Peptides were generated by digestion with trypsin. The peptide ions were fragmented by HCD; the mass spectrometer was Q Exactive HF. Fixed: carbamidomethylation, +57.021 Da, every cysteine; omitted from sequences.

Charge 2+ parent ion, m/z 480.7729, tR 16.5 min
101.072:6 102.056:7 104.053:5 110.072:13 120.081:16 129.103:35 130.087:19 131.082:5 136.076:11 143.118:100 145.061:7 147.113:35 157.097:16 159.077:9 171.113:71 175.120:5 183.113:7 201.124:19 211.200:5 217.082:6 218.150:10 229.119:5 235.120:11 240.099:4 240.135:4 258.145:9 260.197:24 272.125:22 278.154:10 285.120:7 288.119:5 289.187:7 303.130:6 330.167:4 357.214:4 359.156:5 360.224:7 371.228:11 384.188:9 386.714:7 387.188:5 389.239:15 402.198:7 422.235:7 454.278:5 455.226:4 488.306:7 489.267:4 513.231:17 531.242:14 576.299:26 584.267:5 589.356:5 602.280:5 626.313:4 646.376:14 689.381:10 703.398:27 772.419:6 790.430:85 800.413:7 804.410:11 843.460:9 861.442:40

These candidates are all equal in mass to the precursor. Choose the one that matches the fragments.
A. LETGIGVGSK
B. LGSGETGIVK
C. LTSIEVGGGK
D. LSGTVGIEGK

The answer is B, LGSGETGIVK.

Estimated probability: 90%
Lower-ranked matches: LGSGLTDLGK (5%)
Annotation for the first candidate:
| m/z | ion |
|---|---|
| 143.118 | a(2) |
| 790.430 | y(8) |
| 171.113 | b(2) |
| 147.113 | y(1) |
| 129.103 | y(1)-H2O |
| 703.398 | y(7) |
| 130.087 | y(1)-NH3 |
| 646.376 | y(6) |
| 371.228 | internal TGIV |
| 258.145 | b(3) |
| 159.077 | internal TG |
| 102.056 | E immonium |
| 386.714 | y(8)-H2O^2 |
| 145.061 | internal GS |
| 772.419 | y(8)-H2O |
| 584.267 | b(7)-H2O |
| 131.082 | internal TG-CO |
| 602.280 | b(7) |
| 288.119 | internal GET |
| 240.135 | b(3)-H2O |